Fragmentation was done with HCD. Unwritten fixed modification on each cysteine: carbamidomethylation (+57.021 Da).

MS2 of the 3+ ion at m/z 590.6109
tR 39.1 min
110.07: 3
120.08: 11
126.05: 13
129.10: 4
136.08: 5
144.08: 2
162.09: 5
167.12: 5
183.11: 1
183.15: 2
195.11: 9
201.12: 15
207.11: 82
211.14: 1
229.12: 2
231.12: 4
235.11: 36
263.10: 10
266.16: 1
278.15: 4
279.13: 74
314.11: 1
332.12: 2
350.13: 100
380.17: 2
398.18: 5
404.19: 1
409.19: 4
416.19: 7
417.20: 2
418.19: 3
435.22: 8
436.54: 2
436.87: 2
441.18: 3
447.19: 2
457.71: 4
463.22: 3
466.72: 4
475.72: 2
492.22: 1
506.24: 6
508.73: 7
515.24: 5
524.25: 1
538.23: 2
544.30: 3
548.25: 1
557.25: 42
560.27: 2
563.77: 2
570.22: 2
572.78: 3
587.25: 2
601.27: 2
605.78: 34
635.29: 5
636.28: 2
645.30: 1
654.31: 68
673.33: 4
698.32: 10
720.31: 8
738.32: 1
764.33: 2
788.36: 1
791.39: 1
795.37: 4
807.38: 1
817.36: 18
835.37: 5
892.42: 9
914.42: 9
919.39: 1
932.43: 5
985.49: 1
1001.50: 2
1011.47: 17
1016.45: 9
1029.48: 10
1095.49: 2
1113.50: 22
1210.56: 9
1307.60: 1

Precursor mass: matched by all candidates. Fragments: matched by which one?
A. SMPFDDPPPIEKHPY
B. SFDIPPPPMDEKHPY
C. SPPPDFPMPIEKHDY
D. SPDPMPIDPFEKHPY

Answer: B (SFDIPPPPMDEKHPY). Count the b and y ions that match: 6 for A, 17 for B, 0 for C and 4 for D.

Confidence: 99%
Peak annotations: 350.13 = b3; 207.11 = a2; 279.13 = y2; 654.31 = y11 2+; 557.25 = y9 2+; 235.11 = b2; 605.78 = y10 2+; 1113.50 = y9; 201.12 = int(DI-CO); 120.08 = immonium F; 263.10 = int(FD); 698.32 = int(PPMDEK); 195.11 = int(PP); 1016.45 = y8; 1210.56 = y10; 435.22 = a4; 508.73 = y8 2+; 416.19 = y3; 635.29 = int(PPPPMD); 398.18 = y3-H2O; 167.12 = int(PP-CO); 136.08 = immonium Y; 673.33 = y5; 463.22 = b4; 441.18 = int(PPMD); 110.07 = immonium H; 229.12 = int(DI); 538.23 = int(PPPMD); 332.12 = b3-H2O; 570.22 = int(PPMDE); 1095.49 = y9-H2O; 560.27 = b5; 601.27 = int(PMDEK); 183.15 = int(IP-CO); 919.39 = y7; 548.25 = y9-H2O 2+; 211.14 = int(IP); 645.30 = y11-H2O 2+; 1307.60 = y11; 266.16 = int(KH); 788.36 = y6